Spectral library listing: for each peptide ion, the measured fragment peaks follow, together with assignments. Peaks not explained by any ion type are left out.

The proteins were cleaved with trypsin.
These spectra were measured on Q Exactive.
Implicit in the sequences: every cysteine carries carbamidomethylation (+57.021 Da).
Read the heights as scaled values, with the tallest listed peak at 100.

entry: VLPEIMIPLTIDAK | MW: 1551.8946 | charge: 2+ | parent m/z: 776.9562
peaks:
129.102;7 (y1-H2O), 147.113;9 (y1), 185.164;30 (a2),
218.150;16 (y2), 294.181;7 (internal PLT-H2O), 312.191;23 (internal PLT),
333.177;11 (y3), 340.187;80 (internal LPE), 446.262;18 (y4),
471.227;32 (internal PEIM), 540.301;28 (internal PLTID), 547.311;11 (y5),
584.312;5 (internal PEIMI), 757.448;100 (y7), 870.525;23 (y8),
1114.651;12 (y10)
Reliability: 99%

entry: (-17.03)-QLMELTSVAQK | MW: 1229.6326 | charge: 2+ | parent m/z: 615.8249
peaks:
86.097;57 (imm. L/I), 101.072;6 (imm. Q), 102.055;7 (imm. E),
104.053;100 (imm. M), 129.103;18 (y1-H2O), 130.087;10 (y1-NH3),
147.113;21 (y1), 187.108;7 (internal SV), 197.129;15 (a2),
200.103;11 (internal AQ), 207.113;8 (b2-H2O), 215.139;8 (internal LT),
225.124;7 (b2), 233.096;11 (internal ME-CO), 257.161;11 (y2-H2O),
258.145;25 (y2-NH3), 261.091;79 (internal ME), 270.145;8 (internal TSV-H2O),
275.172;19 (y2), 288.156;6 (internal TSV), 299.172;4 (internal VAQ),
328.170;5 (a3), 346.209;46 (y3), 356.164;71 (b3),
359.193;8 (internal TSVA), 374.176;5 (internal LME), 445.278;15 (y4),
485.208;22 (b4), 532.309;44 (y5), 598.293;4 (b5),
633.358;97 (y6), 728.430;6 (y7-H2O), 746.442;68 (y7),
857.475;16 (y8-H2O), 875.485;28 (y8)
Reliability: 99%

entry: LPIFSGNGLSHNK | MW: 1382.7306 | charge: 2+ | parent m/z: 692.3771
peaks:
110.071;7 (imm. H), 120.081;7 (imm. F), 129.102;9 (y1-H2O),
130.087;2 (y1-NH3), 147.113;6 (y1), 183.150;53 (a2),
211.145;50 (b2), 225.099;2 (internal SH), 261.156;10 (y2),
324.230;6 (b3), 358.214;6 (internal PIF), 398.215;11 (y3),
443.303;2 (a4), 445.247;2 (internal PIFS), 468.220;2 (y4-NH3),
471.298;6 (b4), 485.248;13 (y4), 521.755;2 (y10-H2O²⁺),
587.307;3 (y11²⁺), 598.338;2 (y5), 655.357;5 (y6),
769.394;4 (y7), 826.420;26 (y8), 895.440;4 (y9-H2O),
896.427;7 (y9-NH3), 913.448;56 (y9), 1042.509;6 (y10-H2O),
1043.500;14 (y10-NH3), 1060.520;100 (y10), 1156.578;4 (y11-NH3),
1173.603;31 (y11), 1270.662;27 (y12), 1383.737;12 (precursor)
Reliability: 99%

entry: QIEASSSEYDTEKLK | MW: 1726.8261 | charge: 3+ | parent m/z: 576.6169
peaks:
129.103;68 (y1-H2O), 130.087;21 (y1-NH3), 136.076;71 (imm. Y),
147.113;25 (y1), 214.156;39 (a2), 224.139;17 (b2-H2O),
225.124;25 (b2-NH3), 242.150;23 (b2), 260.197;20 (y2),
354.166;21 (b3-NH3), 359.194;22 (internal TEK), 388.293;26 (y3),
511.254;20 (b5-H2O), 517.337;15 (y4), 618.383;68 (y5),
685.316;17 (b7-H2O), 733.412;92 (y6), 814.359;34 (b8-H2O),
879.446;90 (y7-NH3), 896.473;100 (y7), 1007.500;15 (y8-H2O),
1025.518;41 (y8), 1112.548;51 (y9), 1199.579;40 (y10)
Reliability: 99%